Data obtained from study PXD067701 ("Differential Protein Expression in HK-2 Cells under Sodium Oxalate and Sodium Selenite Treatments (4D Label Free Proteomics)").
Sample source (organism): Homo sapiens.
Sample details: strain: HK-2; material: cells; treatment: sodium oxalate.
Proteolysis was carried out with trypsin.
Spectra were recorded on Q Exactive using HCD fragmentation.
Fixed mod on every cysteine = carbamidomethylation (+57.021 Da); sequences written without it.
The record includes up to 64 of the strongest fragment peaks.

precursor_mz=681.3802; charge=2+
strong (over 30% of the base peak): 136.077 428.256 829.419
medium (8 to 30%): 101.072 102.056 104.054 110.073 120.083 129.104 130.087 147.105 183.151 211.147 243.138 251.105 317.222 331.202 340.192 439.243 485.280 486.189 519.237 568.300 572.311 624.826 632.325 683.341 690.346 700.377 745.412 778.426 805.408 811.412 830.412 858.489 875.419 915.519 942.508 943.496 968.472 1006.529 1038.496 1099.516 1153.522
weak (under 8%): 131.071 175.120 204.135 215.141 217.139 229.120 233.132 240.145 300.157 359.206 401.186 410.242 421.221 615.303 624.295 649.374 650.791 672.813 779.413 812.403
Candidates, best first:
1. IPTIDAEAYAIGK - 55%
Measured neutral mass: 1360.746 Da
Fragment matches: y2 +GK (204.135), y3 +I (317.222), y12++ (624.826), b2 +IP (211.147), b8 (811.412), y1-H2O (129.104), y1-NH3 (130.087), y8-NH3 (805.408), a2 (183.151), imm E (102.056), imm Y (136.077)